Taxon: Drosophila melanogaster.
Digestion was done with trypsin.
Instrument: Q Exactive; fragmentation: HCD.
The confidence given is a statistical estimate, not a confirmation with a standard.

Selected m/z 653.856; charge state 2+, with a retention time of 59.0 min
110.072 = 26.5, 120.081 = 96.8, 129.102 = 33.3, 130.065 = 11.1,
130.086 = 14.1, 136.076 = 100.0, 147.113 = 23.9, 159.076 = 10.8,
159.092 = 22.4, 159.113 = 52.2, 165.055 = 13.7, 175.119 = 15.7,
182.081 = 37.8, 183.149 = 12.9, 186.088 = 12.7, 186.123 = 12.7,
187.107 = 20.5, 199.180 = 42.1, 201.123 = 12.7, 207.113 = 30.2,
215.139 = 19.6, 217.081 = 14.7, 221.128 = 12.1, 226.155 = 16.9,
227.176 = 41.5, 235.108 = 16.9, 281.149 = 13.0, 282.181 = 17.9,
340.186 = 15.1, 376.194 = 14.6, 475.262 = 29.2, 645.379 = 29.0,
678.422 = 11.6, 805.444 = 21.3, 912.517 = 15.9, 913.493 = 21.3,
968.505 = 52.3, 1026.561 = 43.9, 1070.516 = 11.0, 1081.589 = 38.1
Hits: {"IPKPEIYANVY": "favoured"}
Measured neutral mass: 1305.697 Da
Explained peaks: 136.076 [imm. Y] | 182.081 [y1] | 183.149 [a2] | 281.149 [y2] | 340.186 [internal PEI] | 678.422 [b6] | 912.517 [b8] | 1026.561 [b9]